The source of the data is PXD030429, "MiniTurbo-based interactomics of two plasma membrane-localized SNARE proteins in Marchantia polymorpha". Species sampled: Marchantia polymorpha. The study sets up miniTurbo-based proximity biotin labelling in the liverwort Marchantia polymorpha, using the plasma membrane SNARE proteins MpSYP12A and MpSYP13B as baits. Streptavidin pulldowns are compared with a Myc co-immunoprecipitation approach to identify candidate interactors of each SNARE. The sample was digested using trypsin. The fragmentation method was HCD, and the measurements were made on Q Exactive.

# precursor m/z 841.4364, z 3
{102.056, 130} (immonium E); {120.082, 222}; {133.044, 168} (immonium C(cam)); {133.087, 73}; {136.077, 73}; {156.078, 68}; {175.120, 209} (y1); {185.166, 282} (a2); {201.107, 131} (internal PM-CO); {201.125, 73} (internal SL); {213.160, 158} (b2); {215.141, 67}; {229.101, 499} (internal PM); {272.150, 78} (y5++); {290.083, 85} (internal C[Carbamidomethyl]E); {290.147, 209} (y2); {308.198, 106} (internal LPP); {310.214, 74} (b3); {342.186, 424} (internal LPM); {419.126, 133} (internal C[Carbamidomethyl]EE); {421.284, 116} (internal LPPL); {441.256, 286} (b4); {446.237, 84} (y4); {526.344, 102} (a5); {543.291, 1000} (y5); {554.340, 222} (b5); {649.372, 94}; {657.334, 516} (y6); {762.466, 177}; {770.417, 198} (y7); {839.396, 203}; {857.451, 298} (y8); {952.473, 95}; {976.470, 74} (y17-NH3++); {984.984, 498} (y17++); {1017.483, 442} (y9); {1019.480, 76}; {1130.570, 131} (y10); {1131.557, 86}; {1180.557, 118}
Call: VLPMLPPLLC[Carbamidomethyl]EELC[Carbamidomethyl]SLNPGVDR
Assignment confidence: almost certain, 99%
Modifications: carbamidomethylation on C10 and carbamidomethylation on C14
Mass error: +5.2 ppm
Intensity explained: 83%
Bond coverage: 13 of 21
Stretches of unproven order: V1-L2, P6-E12, G19-V20